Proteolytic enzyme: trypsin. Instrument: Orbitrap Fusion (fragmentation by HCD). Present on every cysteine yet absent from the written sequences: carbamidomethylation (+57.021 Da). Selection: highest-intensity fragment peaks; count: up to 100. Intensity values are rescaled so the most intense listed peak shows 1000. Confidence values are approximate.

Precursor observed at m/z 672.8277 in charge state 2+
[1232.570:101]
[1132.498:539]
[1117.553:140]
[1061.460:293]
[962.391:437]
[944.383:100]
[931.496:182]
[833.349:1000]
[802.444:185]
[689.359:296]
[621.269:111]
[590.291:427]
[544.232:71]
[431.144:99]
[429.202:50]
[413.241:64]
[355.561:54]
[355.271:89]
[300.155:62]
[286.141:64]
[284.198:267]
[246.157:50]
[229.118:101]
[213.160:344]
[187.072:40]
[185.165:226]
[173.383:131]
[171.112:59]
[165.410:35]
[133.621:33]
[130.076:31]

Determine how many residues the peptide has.
It contains 12 residues.

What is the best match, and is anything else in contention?
VLAVEPDDEMAR
Est. probability: 0.99

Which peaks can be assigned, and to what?
171.112	AV internal
185.165	a2
213.160	b2
246.157	y2
284.198	b3
300.155	AVE internal
413.241	LAVE internal
621.269	y5
833.349	y7
944.383	y8-H2O
962.391	y8
1061.460	y9
1132.498	y10
Further peaks fit a co-eluting peptide: IDGEELVGASEAR (2+), giving b2 229.118, b3 286.141, y6 590.291, y7 689.359, y8 802.444, y11 1117.553